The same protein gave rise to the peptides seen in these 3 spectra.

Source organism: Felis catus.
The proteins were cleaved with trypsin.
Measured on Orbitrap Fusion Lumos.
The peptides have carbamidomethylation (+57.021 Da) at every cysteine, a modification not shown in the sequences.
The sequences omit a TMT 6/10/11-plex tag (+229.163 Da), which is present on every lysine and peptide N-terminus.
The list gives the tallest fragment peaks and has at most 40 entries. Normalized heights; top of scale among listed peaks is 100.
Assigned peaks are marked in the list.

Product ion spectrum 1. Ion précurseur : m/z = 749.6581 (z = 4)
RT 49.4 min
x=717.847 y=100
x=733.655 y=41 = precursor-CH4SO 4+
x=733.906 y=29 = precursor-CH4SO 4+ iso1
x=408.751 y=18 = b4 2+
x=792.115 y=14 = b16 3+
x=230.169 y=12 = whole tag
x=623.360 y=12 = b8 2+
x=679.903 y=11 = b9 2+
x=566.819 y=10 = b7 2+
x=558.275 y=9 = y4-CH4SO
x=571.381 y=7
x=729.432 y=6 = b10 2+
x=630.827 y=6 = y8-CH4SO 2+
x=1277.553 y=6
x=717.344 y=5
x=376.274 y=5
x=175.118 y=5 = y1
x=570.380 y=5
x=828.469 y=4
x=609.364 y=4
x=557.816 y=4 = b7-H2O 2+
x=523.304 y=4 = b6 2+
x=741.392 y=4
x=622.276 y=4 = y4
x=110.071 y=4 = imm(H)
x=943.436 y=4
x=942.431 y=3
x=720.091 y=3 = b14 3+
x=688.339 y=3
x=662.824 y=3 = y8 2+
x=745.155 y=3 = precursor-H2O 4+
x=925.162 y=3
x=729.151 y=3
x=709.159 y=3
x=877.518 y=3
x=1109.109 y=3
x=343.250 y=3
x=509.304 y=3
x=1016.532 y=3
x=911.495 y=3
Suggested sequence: KGGDQTSLLVVDKETDHM(+15.99)YR, high

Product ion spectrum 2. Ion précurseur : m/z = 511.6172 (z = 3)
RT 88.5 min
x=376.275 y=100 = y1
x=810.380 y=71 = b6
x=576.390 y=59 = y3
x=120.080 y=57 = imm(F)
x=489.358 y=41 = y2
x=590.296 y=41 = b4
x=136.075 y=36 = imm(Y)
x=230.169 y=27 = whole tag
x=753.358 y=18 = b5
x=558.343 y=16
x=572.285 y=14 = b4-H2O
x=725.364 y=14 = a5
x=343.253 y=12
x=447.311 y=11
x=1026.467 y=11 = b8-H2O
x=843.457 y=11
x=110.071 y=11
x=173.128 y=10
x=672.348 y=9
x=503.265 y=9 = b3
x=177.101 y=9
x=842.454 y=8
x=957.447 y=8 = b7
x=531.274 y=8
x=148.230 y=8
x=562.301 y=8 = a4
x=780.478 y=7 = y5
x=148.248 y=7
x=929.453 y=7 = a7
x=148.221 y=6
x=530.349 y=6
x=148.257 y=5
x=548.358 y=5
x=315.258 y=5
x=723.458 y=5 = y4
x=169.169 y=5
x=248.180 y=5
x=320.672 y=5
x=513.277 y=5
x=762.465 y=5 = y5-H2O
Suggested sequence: EGSSYGFSLK, high

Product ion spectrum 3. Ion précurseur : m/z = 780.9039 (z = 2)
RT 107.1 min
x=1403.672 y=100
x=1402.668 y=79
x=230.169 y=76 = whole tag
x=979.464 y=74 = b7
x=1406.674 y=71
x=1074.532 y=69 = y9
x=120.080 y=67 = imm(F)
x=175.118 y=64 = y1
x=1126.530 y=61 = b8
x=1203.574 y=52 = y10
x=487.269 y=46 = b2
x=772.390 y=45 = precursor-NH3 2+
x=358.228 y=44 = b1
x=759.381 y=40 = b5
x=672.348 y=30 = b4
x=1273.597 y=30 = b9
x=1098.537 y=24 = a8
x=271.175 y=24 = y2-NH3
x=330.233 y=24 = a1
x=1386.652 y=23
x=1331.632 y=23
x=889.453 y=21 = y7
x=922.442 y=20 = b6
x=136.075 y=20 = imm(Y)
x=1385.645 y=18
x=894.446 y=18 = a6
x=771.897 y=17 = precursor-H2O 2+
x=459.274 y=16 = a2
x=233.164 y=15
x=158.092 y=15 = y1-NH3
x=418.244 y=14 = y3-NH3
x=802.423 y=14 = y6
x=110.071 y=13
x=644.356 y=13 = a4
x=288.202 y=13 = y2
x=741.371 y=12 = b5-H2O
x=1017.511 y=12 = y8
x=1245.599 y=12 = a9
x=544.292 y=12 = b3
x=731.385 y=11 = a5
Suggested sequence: QEGQSYGFFLR, high

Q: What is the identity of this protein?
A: PDZ domain-containing protein (PDZK1, A0ABI7ZKX1).

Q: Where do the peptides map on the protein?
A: QEGQSYGFFLR (90-100), EGSSYGFSLK (216-225), KGGDQTSLLVVDKETDHMYR (385-404).

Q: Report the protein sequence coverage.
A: The protein has 592 residues and they cover 41 of them (7%).